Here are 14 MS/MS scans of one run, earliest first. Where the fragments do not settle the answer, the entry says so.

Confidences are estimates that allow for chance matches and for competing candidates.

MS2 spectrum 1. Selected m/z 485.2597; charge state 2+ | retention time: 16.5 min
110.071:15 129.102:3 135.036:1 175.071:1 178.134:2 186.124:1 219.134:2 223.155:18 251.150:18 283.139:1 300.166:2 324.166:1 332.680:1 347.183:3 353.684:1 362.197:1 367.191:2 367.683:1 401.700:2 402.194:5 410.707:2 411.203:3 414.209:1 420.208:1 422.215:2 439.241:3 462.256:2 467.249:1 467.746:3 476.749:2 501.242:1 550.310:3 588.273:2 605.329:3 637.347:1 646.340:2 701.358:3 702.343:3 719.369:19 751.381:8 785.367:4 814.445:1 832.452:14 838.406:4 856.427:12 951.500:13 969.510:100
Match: HLNGKNSSL
Probability: 99%
Close rivals: -
Modifications: none
Explained intensity: 81%
Observed mass: 968.505 Da
Peak identities: [(110.071, "H immonium"), (175.071, "SS internal"), (186.124, "GK internal"), (219.134, "y2"), (223.155, "a2"), (251.150, "b2"), (300.166, "NGK internal"), (324.166, "b6-NH3(2+)"), (332.680, "b6(2+)"), (347.183, "b3-H2O"), (367.191, "b7-H2O(2+)"), (367.683, "b7-NH3(2+)"), (402.194, "y4-H2O"), (410.707, "b8-H2O(2+)"), (411.203, "b8-NH3(2+)"), (414.209, "NGKN internal"), (420.208, "y4"), (422.215, "b4"), (476.749, "precursor-NH3(2+)"), (550.310, "b5"), (605.329, "y6"), (646.340, "b6-H2O"), (701.358, "y7-H2O"), (702.343, "y7-NH3"), (719.369, "y7"), (751.381, "b7"), (814.445, "y8-H2O"), (832.452, "y8"), (969.510, "precursor")]

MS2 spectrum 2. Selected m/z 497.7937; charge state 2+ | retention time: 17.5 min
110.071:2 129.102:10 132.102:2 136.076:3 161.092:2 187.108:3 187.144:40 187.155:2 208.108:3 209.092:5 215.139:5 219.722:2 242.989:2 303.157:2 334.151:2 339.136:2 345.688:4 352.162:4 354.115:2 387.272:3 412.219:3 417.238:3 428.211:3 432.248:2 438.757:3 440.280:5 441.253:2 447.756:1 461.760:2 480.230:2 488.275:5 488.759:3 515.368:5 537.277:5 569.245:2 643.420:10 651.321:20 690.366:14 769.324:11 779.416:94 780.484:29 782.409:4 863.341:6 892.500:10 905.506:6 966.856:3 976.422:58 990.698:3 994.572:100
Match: DVHQKRVL
Probability: 90%
Close rivals: -
Modifications: none
Explained intensity: 13%
Observed mass: 993.573 Da
Peak identities: [(110.071, "H immonium"), (132.102, "y1"), (187.108, "a2"), (334.151, "b3-H2O"), (352.162, "b3"), (387.272, "y3"), (432.248, "b7(2+)"), (440.280, "y7(2+)"), (515.368, "y4"), (643.420, "y5"), (780.484, "y6")]

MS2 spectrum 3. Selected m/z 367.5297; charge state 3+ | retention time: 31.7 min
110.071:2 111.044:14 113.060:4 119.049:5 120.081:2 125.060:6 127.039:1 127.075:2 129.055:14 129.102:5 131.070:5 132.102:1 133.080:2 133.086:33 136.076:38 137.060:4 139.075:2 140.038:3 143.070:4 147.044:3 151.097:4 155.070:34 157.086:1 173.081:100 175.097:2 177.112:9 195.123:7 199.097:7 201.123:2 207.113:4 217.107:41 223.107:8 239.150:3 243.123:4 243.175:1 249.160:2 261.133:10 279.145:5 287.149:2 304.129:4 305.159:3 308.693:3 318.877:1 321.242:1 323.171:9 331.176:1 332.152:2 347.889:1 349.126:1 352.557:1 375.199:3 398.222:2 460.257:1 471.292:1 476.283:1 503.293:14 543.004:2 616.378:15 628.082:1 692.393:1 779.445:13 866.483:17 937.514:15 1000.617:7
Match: YASYIKREA
Probability: 99%
Close rivals: -
Modifications: none
Explained intensity: 25%
Observed mass: 1099.567 Da
Peak identities: [(136.076, "Y immonium"), (207.113, "a2"), (304.129, "b3-H2O"), (308.693, "y5(2+)"), (375.199, "y3"), (460.257, "y8-H2O(2+)"), (503.293, "y4"), (616.378, "y5"), (779.445, "y6"), (866.483, "y7"), (937.514, "y8")]

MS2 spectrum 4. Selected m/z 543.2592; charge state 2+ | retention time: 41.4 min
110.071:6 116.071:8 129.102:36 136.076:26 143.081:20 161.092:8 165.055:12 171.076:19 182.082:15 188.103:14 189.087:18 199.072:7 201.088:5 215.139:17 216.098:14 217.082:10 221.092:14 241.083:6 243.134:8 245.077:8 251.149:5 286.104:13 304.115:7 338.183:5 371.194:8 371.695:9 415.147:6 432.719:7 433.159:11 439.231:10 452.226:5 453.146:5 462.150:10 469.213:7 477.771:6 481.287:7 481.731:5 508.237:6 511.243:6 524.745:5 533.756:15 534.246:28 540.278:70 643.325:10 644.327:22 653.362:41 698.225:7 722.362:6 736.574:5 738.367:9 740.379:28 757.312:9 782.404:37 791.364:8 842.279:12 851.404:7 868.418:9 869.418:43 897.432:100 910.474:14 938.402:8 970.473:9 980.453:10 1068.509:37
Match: STDEITTRY
Probability: 99%
Close rivals: -
Modifications: none
Explained intensity: 46%
Observed mass: 1084.504 Da
Peak identities: [(136.076, "Y immonium"), (161.092, "a2"), (171.076, "b2-H2O"), (182.082, "y1"), (189.087, "b2"), (199.072, "TD-H2O internal"), (215.139, "IT internal"), (217.082, "TD internal"), (243.134, "EI internal"), (245.077, "DE internal"), (286.104, "b3-H2O"), (304.115, "b3"), (338.183, "y2"), (415.147, "b4-H2O"), (433.159, "b4"), (439.231, "y3"), (540.278, "y4"), (653.362, "y5"), (782.404, "y6"), (897.432, "y7")]

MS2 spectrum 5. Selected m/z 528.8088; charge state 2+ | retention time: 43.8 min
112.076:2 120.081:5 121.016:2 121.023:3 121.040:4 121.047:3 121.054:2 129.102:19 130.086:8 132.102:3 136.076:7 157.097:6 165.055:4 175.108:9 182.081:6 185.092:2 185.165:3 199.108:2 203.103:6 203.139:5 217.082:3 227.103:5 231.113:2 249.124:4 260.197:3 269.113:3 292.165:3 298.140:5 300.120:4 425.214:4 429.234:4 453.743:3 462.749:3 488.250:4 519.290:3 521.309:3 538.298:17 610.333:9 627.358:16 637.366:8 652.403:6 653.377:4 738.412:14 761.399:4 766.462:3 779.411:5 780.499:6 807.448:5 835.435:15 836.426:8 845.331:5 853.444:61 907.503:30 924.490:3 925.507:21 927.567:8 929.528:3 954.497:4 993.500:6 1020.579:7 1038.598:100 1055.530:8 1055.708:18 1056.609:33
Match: EFKTKYKL
Probability: 75%
Close rivals: EFKTKYKI 25%
These differ only by I and L, which have the same mass.
Observed mass: 1055.603 Da
Peak identities under the best match: [(120.081, "F immonium"), (132.102, "y1"), (136.076, "Y immonium"), (249.124, "a2"), (260.197, "y2"), (488.250, "b4-H2O"), (652.403, "y5"), (779.411, "b6-H2O"), (780.499, "y6"), (907.503, "b7-H2O"), (925.507, "b7"), (927.567, "y7"), (1056.609, "precursor")]
Looks chimeric with: TTDTVIRSY [z=2] - y1 182.081, b2 203.103, y2 269.113, y3 425.214, y4 538.298, y5 637.366, y6 738.412, y7 853.444

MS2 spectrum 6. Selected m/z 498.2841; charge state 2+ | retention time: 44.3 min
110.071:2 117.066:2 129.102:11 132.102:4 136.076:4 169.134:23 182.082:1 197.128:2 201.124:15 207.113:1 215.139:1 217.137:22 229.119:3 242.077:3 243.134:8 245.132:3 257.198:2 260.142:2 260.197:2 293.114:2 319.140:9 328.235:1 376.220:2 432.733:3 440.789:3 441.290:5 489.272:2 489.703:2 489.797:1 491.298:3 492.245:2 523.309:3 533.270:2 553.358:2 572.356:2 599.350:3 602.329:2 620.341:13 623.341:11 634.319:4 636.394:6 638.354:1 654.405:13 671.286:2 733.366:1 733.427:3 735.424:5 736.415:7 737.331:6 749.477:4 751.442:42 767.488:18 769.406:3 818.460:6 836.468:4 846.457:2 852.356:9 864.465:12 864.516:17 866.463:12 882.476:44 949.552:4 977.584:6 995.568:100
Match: LMKKAYEL
Probability: 60%
Close rivals: IMKKAYEL 40%
These differ only by I and L, which have the same mass.
Observed mass: 994.554 Da
Peak identities under the best match: [(132.102, "y1"), (136.076, "Y immonium"), (217.137, "a2"), (243.134, "y2-H2O"), (245.132, "b2"), (328.235, "KKA internal"), (376.220, "y6(2+)"), (432.733, "b7(2+)"), (491.298, "KKAY internal"), (492.245, "KAYE internal"), (572.356, "b5"), (623.341, "y5"), (733.427, "y6-H2O"), (735.424, "b6"), (751.442, "y6"), (836.468, "a7"), (846.457, "b7-H2O"), (864.465, "b7"), (882.476, "y7")]
Looks chimeric with: GSDCTTIHY [z=2] - y1 182.082, y2 319.140, y4 533.270, y5 634.319, y6 737.331, y7 852.356

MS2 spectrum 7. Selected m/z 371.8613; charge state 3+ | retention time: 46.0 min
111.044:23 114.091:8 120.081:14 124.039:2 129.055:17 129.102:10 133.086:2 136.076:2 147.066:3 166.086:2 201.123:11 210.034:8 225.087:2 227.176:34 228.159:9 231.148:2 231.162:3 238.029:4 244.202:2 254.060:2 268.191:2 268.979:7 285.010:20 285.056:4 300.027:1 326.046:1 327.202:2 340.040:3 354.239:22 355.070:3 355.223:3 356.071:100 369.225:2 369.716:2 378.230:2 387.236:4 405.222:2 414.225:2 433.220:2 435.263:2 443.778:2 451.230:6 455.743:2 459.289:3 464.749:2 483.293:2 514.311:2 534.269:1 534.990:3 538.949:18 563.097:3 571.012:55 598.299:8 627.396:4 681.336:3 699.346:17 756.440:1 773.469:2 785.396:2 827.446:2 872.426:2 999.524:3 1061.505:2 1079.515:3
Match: NATKTFREF
Probability: 90%
Close rivals: -
Modifications: none
Explained intensity: 13%
Observed mass: 1112.562 Da
Peak identities: [(120.081, "F immonium"), (166.086, "y1"), (405.222, "y6-H2O(2+)"), (414.225, "y6(2+)"), (433.220, "y3-H2O"), (451.230, "y3"), (455.743, "y7-H2O(2+)"), (464.749, "y7(2+)"), (598.299, "y4"), (681.336, "y5-H2O"), (699.346, "y5"), (827.446, "y6"), (999.524, "y8")]

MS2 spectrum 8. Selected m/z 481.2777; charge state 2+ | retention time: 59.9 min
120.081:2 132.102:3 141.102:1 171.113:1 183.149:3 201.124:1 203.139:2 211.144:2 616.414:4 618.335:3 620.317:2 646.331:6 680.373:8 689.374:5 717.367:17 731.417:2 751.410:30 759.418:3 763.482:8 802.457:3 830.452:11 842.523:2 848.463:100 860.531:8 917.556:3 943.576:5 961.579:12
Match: LPATRGYAL
Probability: 95%
Close rivals: -
Modifications: none
Explained intensity: 70%
Observed mass: 960.541 Da
Peak identities: [(132.102, "y1"), (183.149, "a2"), (203.139, "y2"), (211.144, "b2"), (646.331, "PATRGY internal"), (680.373, "y6"), (731.417, "a7"), (751.410, "y7"), (759.418, "b7"), (802.457, "a8"), (830.452, "b8"), (848.463, "y8")]

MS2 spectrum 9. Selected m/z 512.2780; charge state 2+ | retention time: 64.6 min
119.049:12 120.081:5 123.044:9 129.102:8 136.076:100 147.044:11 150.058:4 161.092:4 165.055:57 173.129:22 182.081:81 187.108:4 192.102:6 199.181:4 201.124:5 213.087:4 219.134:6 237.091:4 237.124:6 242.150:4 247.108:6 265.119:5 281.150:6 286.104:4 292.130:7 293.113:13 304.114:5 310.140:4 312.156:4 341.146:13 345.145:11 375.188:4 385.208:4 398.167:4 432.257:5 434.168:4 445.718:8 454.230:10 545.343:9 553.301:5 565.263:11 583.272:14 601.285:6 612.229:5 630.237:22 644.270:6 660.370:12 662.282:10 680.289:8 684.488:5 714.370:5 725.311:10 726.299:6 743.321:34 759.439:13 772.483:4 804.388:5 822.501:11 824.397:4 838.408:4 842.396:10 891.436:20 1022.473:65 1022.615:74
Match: YTVDLGRTV
Probability: 99%
Close rivals: -
Modifications: none
Explained intensity: 19%
Observed mass: 1022.541 Da
Peak identities: [(136.076, "Y immonium"), (201.124, "y2-H2O"), (219.134, "y2"), (237.124, "a2"), (247.108, "b2-H2O"), (265.119, "b2"), (432.257, "y4"), (545.343, "y5"), (660.370, "y6"), (759.439, "y7")]

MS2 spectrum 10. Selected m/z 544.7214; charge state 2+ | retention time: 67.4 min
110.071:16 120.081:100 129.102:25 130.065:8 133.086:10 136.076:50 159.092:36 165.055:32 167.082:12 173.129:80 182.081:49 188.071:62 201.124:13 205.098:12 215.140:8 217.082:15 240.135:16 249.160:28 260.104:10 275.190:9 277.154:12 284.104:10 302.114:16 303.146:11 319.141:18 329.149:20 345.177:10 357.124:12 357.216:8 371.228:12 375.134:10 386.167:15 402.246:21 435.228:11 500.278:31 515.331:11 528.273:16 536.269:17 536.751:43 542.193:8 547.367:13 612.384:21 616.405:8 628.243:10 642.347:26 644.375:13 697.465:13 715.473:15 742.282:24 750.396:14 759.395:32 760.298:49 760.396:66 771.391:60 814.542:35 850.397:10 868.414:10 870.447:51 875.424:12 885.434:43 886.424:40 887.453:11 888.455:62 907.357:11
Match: QMDPSSNFY
Probability: 99%
Close rivals: -
Modifications: none
Explained intensity: 24%
Observed mass: 1087.428 Da
Peak identities: [(120.081, "F immonium"), (136.076, "Y immonium"), (182.081, "y1"), (260.104, "b2"), (329.149, "y2"), (357.124, "b3-H2O"), (375.134, "b3"), (386.167, "PSSN internal"), (542.193, "b5-NH3"), (628.243, "b6-H2O"), (742.282, "b7-H2O"), (760.298, "b7"), (907.357, "b8")]
Looks chimeric with: KEIGDVENW [z=2] - y1 205.098, y2 319.141, b3 371.228, b6 642.347, b7 771.391, b8 885.434

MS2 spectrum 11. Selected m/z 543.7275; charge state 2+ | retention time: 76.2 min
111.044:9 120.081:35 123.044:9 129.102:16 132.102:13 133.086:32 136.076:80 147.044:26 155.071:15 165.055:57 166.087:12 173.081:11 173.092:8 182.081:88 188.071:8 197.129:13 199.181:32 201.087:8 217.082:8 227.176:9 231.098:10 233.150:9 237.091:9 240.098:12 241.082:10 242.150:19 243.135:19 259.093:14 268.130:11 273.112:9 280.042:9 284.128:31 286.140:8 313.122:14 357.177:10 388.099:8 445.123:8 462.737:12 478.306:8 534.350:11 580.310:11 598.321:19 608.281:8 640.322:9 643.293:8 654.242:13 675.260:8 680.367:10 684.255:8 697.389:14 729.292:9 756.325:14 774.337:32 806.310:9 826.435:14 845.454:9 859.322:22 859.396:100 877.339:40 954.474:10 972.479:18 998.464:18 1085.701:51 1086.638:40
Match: EEVPTSMMY
Probability: 99%
Close rivals: -
Modifications: none
Explained intensity: 24%
Observed mass: 1085.440 Da
Peak identities: [(136.076, "Y immonium"), (182.081, "y1"), (231.098, "a2"), (241.082, "b2-H2O"), (259.093, "b2"), (268.130, "PTS-H2O internal"), (286.140, "PTS internal"), (313.122, "y2"), (643.293, "b6"), (729.292, "y6"), (756.325, "b7-H2O"), (774.337, "b7")]

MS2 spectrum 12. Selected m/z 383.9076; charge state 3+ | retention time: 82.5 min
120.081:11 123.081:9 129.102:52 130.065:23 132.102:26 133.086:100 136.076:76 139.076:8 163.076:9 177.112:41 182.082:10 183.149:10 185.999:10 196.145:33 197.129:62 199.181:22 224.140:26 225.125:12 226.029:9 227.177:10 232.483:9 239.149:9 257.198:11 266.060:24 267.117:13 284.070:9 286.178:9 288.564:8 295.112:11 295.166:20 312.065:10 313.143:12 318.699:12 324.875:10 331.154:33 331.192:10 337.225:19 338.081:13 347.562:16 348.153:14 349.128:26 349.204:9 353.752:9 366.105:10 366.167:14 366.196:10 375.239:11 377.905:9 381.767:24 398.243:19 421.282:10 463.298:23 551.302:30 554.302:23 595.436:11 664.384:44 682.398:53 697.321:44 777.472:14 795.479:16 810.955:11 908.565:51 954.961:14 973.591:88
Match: QLLLKKMYL
Probability: 99%
Close rivals: -
Modifications: none
Explained intensity: 28%
Observed mass: 1148.701 Da
Peak identities: [(132.102, "y1"), (136.076, "Y immonium"), (224.140, "b2-H2O"), (225.125, "b2-NH3"), (295.166, "y2"), (337.225, "b3-H2O"), (353.752, "b6-H2O(2+)"), (377.905, "precursor-H2O(3+)"), (398.243, "y6(2+)"), (551.302, "KKMY internal"), (554.302, "y4"), (682.398, "y5"), (795.479, "y6"), (908.565, "y7")]

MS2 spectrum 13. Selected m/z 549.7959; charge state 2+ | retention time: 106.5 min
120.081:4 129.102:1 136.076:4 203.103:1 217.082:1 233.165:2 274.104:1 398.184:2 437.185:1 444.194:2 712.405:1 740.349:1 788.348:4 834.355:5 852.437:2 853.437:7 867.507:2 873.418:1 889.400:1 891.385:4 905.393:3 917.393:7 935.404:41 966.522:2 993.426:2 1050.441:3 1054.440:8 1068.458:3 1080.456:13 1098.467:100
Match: SEGLFSAKLF
Probability: 90%
Close rivals: -
Modifications: none
Explained intensity: 3%
Observed mass: 1097.577 Da
Peak identities: [(120.081, "F immonium"), (217.082, "b2"), (274.104, "b3"), (712.405, "y6")]

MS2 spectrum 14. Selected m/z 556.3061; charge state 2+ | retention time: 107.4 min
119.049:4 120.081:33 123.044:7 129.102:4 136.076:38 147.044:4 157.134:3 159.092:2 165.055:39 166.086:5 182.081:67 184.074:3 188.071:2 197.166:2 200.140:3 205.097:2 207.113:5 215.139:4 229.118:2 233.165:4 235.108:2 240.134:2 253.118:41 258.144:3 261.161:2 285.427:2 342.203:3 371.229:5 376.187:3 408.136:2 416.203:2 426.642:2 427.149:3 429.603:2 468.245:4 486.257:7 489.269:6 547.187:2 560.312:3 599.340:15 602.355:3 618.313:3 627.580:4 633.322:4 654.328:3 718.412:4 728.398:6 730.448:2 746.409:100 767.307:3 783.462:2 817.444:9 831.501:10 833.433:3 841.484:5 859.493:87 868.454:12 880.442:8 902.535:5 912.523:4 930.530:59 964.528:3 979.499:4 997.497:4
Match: KELDLFLAY
Probability: 99%
Close rivals: -
Modifications: none
Explained intensity: 75%
Observed mass: 1110.598 Da
Peak identities: [(120.081, "F immonium"), (136.076, "Y immonium"), (182.081, "y1"), (229.118, "LD internal"), (233.165, "LF-CO internal"), (235.108, "y2-H2O"), (240.134, "b2-H2O"), (253.118, "y2"), (258.144, "b2"), (261.161, "LF internal"), (342.203, "LDL internal"), (371.229, "b3"), (376.187, "DLF internal"), (468.245, "b4-H2O"), (486.257, "b4"), (489.269, "LDLF internal"), (599.340, "b5"), (718.412, "a6"), (728.398, "b6-H2O"), (746.409, "b6"), (831.501, "a7"), (841.484, "b7-H2O"), (859.493, "b7"), (902.535, "a8"), (912.523, "b8-H2O"), (930.530, "b8")]

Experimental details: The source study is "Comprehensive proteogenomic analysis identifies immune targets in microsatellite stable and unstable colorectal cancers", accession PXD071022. The sample comes from Homo sapiens. Sample conditions: material: primary tumor tissue (colon); clinical group: colorectal signet ring cell carcinoma; extract: HLA class I peptides (W6/32 immunoprecipitation). Digestion protocol: none (no protease). Measured on Orbitrap Ascend.